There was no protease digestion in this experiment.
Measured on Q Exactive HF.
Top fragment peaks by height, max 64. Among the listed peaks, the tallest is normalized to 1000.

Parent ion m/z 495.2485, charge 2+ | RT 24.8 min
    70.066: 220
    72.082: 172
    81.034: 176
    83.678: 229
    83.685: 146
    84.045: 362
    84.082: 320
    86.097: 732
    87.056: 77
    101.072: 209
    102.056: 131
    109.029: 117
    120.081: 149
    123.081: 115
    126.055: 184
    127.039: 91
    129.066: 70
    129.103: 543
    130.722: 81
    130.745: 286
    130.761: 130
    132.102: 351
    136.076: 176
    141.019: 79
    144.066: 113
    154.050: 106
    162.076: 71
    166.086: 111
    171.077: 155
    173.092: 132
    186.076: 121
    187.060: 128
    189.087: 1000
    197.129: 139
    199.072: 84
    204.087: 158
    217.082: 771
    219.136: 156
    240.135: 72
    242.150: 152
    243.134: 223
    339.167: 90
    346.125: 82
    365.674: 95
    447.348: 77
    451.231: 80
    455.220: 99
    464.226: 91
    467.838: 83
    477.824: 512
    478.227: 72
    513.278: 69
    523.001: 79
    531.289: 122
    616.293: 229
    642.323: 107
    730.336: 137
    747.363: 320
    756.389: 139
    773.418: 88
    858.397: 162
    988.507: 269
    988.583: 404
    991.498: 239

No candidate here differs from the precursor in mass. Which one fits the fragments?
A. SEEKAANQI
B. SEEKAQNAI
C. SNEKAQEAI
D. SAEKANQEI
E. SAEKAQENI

Best fit: A

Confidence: confident
Identified fragments:
y1+	132.102
y7+	773.418
b2+	217.082
b3+	346.125
b6+	616.293
b7+	730.336
b7++	365.674
b8+	858.397
y2-H2O+	242.150
y2-NH3+	243.134
y7-NH3+	756.389
b2-H2O+	199.072
a2+	189.087
imm. E-H2O	84.045
imm. K-NH3	84.082
imm. L/I	86.097
imm. N	87.056
imm. Q	101.072
imm. E	102.056